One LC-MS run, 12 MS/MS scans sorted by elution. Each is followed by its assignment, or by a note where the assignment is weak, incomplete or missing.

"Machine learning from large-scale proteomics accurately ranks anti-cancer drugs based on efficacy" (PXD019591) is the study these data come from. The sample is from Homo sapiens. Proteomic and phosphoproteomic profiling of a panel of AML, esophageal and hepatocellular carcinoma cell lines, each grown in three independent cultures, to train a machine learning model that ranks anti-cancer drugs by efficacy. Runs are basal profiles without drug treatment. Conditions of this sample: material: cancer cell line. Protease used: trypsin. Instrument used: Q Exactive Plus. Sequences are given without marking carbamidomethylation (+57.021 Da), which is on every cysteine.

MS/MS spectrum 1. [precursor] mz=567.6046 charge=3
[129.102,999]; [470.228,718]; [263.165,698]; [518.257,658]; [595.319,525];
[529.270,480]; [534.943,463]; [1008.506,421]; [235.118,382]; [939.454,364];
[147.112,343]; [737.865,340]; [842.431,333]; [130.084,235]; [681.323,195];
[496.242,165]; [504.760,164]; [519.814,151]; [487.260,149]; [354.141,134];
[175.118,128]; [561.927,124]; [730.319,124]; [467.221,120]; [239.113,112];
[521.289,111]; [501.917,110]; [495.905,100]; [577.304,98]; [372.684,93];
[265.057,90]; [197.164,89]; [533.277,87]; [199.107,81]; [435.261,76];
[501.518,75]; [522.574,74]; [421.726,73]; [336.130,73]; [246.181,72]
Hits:
#1 KIDTHPS(ph)PSHSSTVK (98%)
Theoretical neutral mass: 1699.7931 Da
Precursor mass error: -0.6 ppm
Matched intensity: 50%
Neutral mass: 1699.792 Da
Residues whose order the peaks leave open: K1-I2, D3-H5, P6-S7, P8-H10, S11-T13
Ion assignments:
y1-H2O	129.102
y1-NH3	130.084
y1	147.112
y2	246.181
DTH-H2O internal	336.130
DTH internal	354.141
y8 2+	421.726
IDTH internal	467.221
y10-H3PO4 2+	504.760
y5	521.289
precursor-H3PO4 3+	534.943
precursor-NH3 3+	561.927
b5-H2O	577.304
b5	595.319
y13-H3PO4 2+	681.323
y13 2+	730.319
y14-H3PO4 2+	737.865
y8	842.431
y10-H3PO4	1008.506

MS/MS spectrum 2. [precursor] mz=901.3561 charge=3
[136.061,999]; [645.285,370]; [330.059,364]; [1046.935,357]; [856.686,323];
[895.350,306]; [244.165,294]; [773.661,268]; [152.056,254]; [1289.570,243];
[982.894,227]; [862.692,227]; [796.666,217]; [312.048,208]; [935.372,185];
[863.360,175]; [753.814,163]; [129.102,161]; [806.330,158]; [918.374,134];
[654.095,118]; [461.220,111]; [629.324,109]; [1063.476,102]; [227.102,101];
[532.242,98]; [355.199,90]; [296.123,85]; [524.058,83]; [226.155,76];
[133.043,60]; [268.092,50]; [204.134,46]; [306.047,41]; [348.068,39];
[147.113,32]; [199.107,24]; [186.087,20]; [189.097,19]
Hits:
#1 ESS(ph)PEKEAEEGCPEKESEEGCPK (75%)
#2 ES(ph)SPEKEAEEGCPEKESEEGCPK (20%)
Neutral mass: 2701.046 Da
Ion assignments (first sequence):
y1-H2O	129.102
immonium C(cam)	133.043
y1	147.113
PE-CO internal	199.107
y2-H2O	226.155
PE internal	227.102
y2	244.165
PEK internal	355.199
y4	461.220
y9 2+	532.242
y11 2+	645.285
y13 2+	753.814
y20 3+	773.661
y7	806.330
precursor-H2O 3+	895.350
y16 2+	918.374
y8	935.372
y17 2+	982.894
y18 2+	1046.935
y9	1063.476
y11	1289.570

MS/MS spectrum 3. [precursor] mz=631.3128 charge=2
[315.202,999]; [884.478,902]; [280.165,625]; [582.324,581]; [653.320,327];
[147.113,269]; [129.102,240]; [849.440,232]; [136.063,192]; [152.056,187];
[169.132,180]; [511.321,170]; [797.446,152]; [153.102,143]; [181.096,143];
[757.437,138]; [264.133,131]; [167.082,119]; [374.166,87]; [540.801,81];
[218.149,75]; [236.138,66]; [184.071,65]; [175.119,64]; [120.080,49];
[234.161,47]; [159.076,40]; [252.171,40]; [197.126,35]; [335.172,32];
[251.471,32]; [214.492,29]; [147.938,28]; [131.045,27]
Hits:
#1 T(ph)PVSSQAPVPAK (99%)
Theoretical neutral mass: 1260.6115 Da
Precursor mass error: -0.4 ppm
Matched intensity: 78%
Neutral mass: 1260.611 Da
Residues whose order the peaks leave open: P2-V3, S5-A7, P8-V9
Ion assignments:
y1-H2O	129.102
y1	147.113
PV-CO internal	169.132
b2-H3PO4	181.096
PV internal	197.126
y2	218.149
b3-H3PO4	280.165
y3	315.202
SSQA internal	374.166
y5	511.321
y11 2+	540.801
precursor-H3PO4 2+	582.324
b7-H3PO4	653.320
y8	797.446
b9-H3PO4	849.440
y9	884.478

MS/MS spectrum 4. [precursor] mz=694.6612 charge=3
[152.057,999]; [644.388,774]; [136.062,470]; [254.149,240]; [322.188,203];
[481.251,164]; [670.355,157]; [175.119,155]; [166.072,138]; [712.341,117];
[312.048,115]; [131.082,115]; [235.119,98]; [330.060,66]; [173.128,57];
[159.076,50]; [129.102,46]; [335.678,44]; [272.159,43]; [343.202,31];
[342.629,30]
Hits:
#1 ASIANSDGPTAGSQT(ph)PPFKR (50%)
#2 ASIANSDGPTAGS(ph)QTPPFKR (25%)
#3 ASIANSDGPT(ph)AGSQTPPFKR (10%)
#4 anything else (15%)
Neutral mass: 2080.962 Da
Ion assignments (first sequence):
a2	131.082
b2	159.076
y1	175.119
b3-H2O	254.149
b3	272.159
y5	644.388
y13 2+	712.341

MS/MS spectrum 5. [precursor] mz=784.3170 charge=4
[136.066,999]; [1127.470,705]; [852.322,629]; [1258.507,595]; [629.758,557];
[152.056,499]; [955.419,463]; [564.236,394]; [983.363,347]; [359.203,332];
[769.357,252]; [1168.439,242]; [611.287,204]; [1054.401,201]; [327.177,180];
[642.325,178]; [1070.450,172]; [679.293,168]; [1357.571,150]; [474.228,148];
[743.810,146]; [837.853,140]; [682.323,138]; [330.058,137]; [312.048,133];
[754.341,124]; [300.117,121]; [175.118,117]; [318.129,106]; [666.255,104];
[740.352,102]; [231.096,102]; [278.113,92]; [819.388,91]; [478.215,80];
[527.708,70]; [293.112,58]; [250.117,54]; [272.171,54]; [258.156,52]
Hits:
#1 RTS(ph)PSDGAMANYESTEVMGDGESAHDSPR (90%)
#2 RTSPS(ph)DGAMANYESTEVMGDGESAHDSPR (5%)
Theoretical neutral mass: 3133.2390 Da
Precursor mass error: -0.0 ppm
Matched intensity: 77%
Neutral mass: 3133.239 Da
Residues whose order the peaks leave open: R1-T2, S3-A8, S14-T15, G21-E22
Ion assignments (first sequence):
y1	175.118
TE internal	231.096
NY-CO internal	250.117
b2	258.156
y2	272.171
NY internal	278.113
YE internal	293.112
PSD internal	300.117
EST internal	318.129
b3-H3PO4	327.177
y3	359.203
y4	474.228
y9 2+	478.215
b10 2+	527.708
y11 2+	564.236
y5	611.287
y12 2+	629.758
b12 2+	666.255
y13 2+	679.293
y6	682.323
y14 2+	743.810
b8-H3PO4	754.341
y7	769.357
y16 2+	837.853
b8	852.322
y9	955.419
b9	983.363
b10	1054.401
y10	1070.450
y11	1127.470
b11	1168.439
y12	1258.507
y13	1357.571

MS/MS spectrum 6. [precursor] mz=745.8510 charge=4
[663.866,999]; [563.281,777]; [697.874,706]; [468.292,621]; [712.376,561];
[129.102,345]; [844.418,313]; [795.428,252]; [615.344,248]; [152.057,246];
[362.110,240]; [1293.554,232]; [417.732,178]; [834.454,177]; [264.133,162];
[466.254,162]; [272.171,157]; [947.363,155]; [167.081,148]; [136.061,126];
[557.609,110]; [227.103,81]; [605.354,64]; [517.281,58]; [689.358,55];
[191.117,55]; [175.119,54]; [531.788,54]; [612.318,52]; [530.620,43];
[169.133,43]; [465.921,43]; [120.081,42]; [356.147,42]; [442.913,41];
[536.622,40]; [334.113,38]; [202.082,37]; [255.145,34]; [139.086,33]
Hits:
#1 AFKPEETSSNSDPPS(ph)PPVLNNSHPVPR (90%)
Theoretical neutral mass: 2979.3764 Da
Precursor mass error: -0.5 ppm
Matched intensity: 56%
Neutral mass: 2979.375 Da
Residues whose order the peaks leave open: A1-D12, P13-S15, P17-V18, L19-S22, P24-V25
Ion assignments:
immonium F	120.081
y1	175.119
a2	191.117
SN internal	202.082
PE internal	227.103
y2-NH3	255.145
y2	272.171
PEE internal	356.147
PPS(ph) internal	362.110
y12 3+	442.913
y4	468.292
y9 2+	517.281
y15 3+	563.281
y5	605.354
y11 2+	615.344
y12 2+	663.866
y15-H3PO4 2+	795.428
y15 2+	844.418
b12	1293.554

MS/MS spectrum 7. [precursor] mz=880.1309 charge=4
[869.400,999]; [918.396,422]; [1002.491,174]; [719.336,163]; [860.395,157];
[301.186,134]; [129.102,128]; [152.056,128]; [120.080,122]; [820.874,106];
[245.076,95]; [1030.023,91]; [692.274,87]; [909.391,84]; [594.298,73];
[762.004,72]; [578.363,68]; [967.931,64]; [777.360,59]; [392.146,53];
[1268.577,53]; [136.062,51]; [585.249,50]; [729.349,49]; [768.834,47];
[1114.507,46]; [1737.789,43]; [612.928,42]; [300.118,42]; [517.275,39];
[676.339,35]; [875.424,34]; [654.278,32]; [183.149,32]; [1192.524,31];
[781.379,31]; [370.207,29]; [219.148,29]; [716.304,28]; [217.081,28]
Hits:
#1 VKAS(ph)PITNDGEDEFVPSDGLDKDEYTFS(ph)PGK (90%)
Theoretical neutral mass: 3516.4899 Da
Precursor mass error: +1.3 ppm
Matched intensity: 71%
Neutral mass: 3516.494 Da
Residues whose order the peaks leave open: V1-I6, T7-E11, E13-F14, P16-D18, G19-Y25, T26-S28, P29-K31
Ion assignments:
immonium F	120.080
y1-H2O	129.102
ED-CO internal	217.081
ED internal	245.076
PSD internal	300.118
y3	301.186
y4-H3PO4	370.207
DEF internal	392.146
y5-H3PO4	517.275
b6-H3PO4	578.363
PSDGLD internal	585.249
b12 2+	654.278
b6	676.339
y6	716.304
y13 2+	768.834
y14-H3PO4 2+	777.360
y7-H3PO4	781.379
y15-H3PO4 2+	820.874
y16-H3PO4 2+	869.400
y16-H2O 2+	909.391
y16 2+	918.396
y17 2+	967.931
y20-H3PO4 2+	1114.507
b11	1192.524
y11-H3PO4	1268.577
y16-H3PO4	1737.789

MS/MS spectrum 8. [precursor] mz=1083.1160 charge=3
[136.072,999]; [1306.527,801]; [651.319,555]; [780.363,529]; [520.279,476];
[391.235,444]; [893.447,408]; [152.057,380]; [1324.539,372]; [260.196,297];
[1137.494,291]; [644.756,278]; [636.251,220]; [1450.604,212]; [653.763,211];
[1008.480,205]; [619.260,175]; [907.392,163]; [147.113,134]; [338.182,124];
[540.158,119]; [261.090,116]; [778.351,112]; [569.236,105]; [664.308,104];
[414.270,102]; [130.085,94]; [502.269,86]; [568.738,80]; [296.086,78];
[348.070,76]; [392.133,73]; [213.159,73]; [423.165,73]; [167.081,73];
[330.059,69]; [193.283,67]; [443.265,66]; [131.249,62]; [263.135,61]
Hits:
#1 HLSPNDNENDTSYVIES(ph)DEDLEMEMLK (95%)
Theoretical neutral mass: 3246.3258 Da
Precursor mass error: +0.1 ppm
Matched intensity: 66%
Neutral mass: 3246.326 Da
Residues whose order the peaks leave open: H1-S3, P4-D6, N9-D10, Y13-E19
Ion assignments:
y1-NH3	130.085
y1	147.113
VI internal	213.159
y2	260.196
EM internal	261.090
b3	338.182
y3	391.235
MEM internal	392.133
y4-H2O	502.269
y4	520.279
b10 2+	568.738
b10 2+ iso1	569.236
b11 2+	619.260
y5	651.319
b12-H2O 2+	653.763
b6	664.308
b7	778.351
y6	780.363
y7	893.447
b8	907.392
y8	1008.480
b12-H2O	1306.527
b12	1324.539
y12-H3PO4	1450.604

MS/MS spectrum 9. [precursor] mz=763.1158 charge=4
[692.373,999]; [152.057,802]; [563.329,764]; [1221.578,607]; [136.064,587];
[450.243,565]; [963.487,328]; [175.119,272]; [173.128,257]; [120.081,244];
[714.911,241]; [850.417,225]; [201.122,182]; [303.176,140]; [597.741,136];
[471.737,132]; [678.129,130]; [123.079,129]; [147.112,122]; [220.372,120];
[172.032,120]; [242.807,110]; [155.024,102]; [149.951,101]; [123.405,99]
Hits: not identified
Neutral mass: 3048.434 Da

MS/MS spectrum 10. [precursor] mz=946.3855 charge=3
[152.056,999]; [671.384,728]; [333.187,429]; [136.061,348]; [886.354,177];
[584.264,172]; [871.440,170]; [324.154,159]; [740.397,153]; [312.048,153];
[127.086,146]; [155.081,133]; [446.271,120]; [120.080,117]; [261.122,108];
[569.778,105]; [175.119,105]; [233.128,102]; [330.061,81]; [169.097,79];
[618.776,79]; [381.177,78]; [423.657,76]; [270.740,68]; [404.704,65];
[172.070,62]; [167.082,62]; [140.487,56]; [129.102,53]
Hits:
#1 GPPEGSETMPYIDES(ph)PTMS(ph)PQLSAR (80%)
#2 GPPEGSETMPY(ph)IDESPTMS(ph)PQLSAR (5%)
#3 anything else (15%)
Neutral mass: 2836.135 Da
Ion assignments (first sequence):
a2	127.086
b2	155.081
y1	175.119
PY-CO internal	233.128
PY internal	261.122
PPE internal	324.154
y3	333.187
b4	381.177
y4	446.271
y10 2+	584.264
y11-H3PO4 2+	618.776
y6	671.384
y7-H3PO4	740.397
y8-H3PO4	871.440
b9	886.354

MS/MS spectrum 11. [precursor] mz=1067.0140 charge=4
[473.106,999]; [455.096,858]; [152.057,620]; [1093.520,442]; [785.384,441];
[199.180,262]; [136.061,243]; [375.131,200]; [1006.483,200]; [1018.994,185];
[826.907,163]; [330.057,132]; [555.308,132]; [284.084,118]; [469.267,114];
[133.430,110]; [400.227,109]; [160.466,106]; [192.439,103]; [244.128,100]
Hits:
#1 ILQEAQNLMALTNVDT(ph)PLKGGLNT(ph)PLHESDFSGVTPQR (45%)
#2 ILQEAQNLMALT(ph)NVDTPLKGGLNT(ph)PLHESDFSGVTPQR (10%)
#3 ILQEAQNLMALT(ph)NVDT(ph)PLKGGLNTPLHESDFSGVTPQR (5%)
#4 anything else (40%)
Neutral mass: 4264.027 Da
Ion assignments (first sequence):
a2	199.180
SGV internal	244.128
y3	400.227
b5	555.308
y14 2+	785.384
y15-H3PO4 2+	826.907
y9	1006.483
y10	1093.520

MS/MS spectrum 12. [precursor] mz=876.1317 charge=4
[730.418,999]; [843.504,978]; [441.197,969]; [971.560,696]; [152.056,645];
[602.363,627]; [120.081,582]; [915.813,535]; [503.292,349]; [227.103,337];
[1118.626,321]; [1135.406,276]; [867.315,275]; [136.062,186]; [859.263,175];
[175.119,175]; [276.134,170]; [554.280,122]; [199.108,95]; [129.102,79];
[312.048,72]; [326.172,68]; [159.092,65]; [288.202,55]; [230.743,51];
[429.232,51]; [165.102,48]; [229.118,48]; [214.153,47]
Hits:
#1 KTS(ph)DDGGDS(ph)PEHDTDIPEVDLFQLQVNTLR (40%)
#2 KT(ph)SDDGGDS(ph)PEHDTDIPEVDLFQLQVNTLR (25%)
#3 KTSDDGGDS(ph)PEHDT(ph)DIPEVDLFQLQVNTLR (10%)
#4 KT(ph)S(ph)DDGGDSPEHDTDIPEVDLFQLQVNTLR (5%)
#5 anything else (20%)
Neutral mass: 3500.498 Da
Ion assignments (first sequence):
immonium F	120.081
y1	175.119
PE-CO internal	199.108
PE internal	227.103
DI internal	229.118
FQ internal	276.134
y2	288.202
DIP internal	326.172
PEVD internal	441.197
y4	503.292
PEVDL internal	554.280
y5	602.363
y6	730.418
y7	843.504
b15 2+	859.263
b16 2+	915.813
y8	971.560
y9	1118.626